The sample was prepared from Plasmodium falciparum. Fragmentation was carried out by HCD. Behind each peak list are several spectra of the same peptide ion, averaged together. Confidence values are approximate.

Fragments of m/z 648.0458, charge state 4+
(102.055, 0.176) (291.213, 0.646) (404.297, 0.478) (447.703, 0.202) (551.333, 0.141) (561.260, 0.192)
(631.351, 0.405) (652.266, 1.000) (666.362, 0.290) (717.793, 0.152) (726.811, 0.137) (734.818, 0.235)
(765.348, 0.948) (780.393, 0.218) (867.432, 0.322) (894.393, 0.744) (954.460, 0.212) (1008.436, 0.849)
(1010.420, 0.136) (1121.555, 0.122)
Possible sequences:
  [+144.1021]-NYDDIENLGDNNNSSNDM[+15.9949]LK[+144.1021] - 0.99
PTMs: an iTRAQ 4-plex tag on the N-terminus, oxidation on M18 and an iTRAQ 4-plex tag on K20; Calculated monoisotopic mass: 2588.1540 Da; Cleavages seen: 12 of 19
Peak assignments:
mz,ion
102.055,immonium E
291.213,y1
404.297,y2
551.333,y3
652.266,b4
666.362,y4
734.818,y12²⁺
765.348,b5
780.393,y5
867.432,y6
894.393,b6
954.460,y7
1008.436,b7